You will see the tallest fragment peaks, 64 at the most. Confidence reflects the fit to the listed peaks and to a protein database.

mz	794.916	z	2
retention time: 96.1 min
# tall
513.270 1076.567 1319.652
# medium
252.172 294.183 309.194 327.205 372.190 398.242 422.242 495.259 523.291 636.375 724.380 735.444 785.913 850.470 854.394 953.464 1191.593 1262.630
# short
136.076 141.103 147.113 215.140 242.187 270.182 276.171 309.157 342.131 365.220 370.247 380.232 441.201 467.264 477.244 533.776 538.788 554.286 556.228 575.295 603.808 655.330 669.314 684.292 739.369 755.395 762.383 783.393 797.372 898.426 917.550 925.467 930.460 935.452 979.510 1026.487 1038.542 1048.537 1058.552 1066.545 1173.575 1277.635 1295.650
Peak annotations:
y1 147.113
internal IT 215.140
a2 242.187
b2-H2O 252.172
b2 270.182
y2-H2O 276.171
y2 294.183
b3-H2O 309.194
b3 327.205
internal DPE 342.131
y3 365.220
a4 370.247
internal KGAD 372.190
b4-H2O 380.232
b4 398.242
y4 422.242
internal PEDV 441.201
b5-H2O 495.259
b5 513.270
y5 523.291
b10(2+) 533.776
y10(2+) 538.788
internal PEDVI 554.286
b11-H2O(2+) 575.295
b12-H2O(2+) 603.808
y6 636.375
internal PEDVIT 655.330
y14(2+) 724.380
y7 735.444
b7 739.369
p-H2O(2+) 785.913
y8 850.470
b8 854.394
a9 925.467
b9-H2O 935.452
b9 953.464
y9 979.510
b10-H2O 1048.537
y10-H2O 1058.552
b10 1066.545
y10 1076.567
y11-H2O 1173.575
y11 1191.593
y12 1262.630
b13-H2O 1277.635
b13 1295.650
y13 1319.652
First choice: (+27.99)-LKGADPEDVITGAFK (0.85)
Mods: formylation on the N-terminus
Calculated monoisotopic mass: 1587.8144 Da
Matched intensity: 92%
Bond coverage: 14 of 14
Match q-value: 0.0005
Measured neutral mass: 1587.817 Da

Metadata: Sample: Sus scrofa. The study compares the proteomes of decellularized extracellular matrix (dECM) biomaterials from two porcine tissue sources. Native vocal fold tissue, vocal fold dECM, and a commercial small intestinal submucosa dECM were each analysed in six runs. Conditions of this sample: material: vocal fold; treatment: decellularized. The proteins had been digested by trypsin. Acquired on Orbitrap Fusion.